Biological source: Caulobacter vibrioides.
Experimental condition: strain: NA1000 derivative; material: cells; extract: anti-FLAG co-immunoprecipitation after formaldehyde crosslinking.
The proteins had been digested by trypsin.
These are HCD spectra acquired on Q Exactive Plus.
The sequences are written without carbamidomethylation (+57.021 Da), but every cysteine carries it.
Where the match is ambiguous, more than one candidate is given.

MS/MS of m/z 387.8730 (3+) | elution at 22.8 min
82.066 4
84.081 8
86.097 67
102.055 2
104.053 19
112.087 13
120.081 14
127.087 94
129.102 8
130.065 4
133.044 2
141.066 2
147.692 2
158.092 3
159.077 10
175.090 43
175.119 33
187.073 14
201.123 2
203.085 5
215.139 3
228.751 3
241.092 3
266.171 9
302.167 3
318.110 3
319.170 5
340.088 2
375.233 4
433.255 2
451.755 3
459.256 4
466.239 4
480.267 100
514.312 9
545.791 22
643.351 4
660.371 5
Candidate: AMGELESLRR (prob. 0.99)
Elemental formula: C47H84N16O16S
Mass error: -0.0 ppm
Matched intensity: 67%
Cleavages seen: 5 of 9
Taxon: Caulobacter vibrioides
Peak labels:
82.066 4 unassigned
84.081 8 unassigned
86.097 67 Imm-L/I
102.055 2 Imm-E
104.053 19 Imm-M
112.087 13 Imm-R-NH3
120.081 14 unassigned
127.087 94 unassigned
129.102 8 unassigned
130.065 4 unassigned
133.044 2 unassigned
141.066 2 unassigned
147.692 2 unassigned
158.092 3 y(1)-NH3
159.077 10 int. GE-CO
175.090 43 a(2)
175.119 33 y(1)
187.073 14 int. GE
201.123 2 int. SL
203.085 5 b(2)
215.139 3 unassigned
228.751 3 unassigned
241.092 3 unassigned
266.171 9 y(4)++
302.167 3 unassigned
318.110 3 int. MGE
319.170 5 unassigned
340.088 2 unassigned
375.233 4 unassigned
433.255 2 unassigned
451.755 3 y(7)++
459.256 4 unassigned
466.239 4 unassigned
480.267 100 y(8)++
514.312 9 y(4)-NH3
545.791 22 y(9)++
643.351 4 y(5)-NH3
660.371 5 unassigned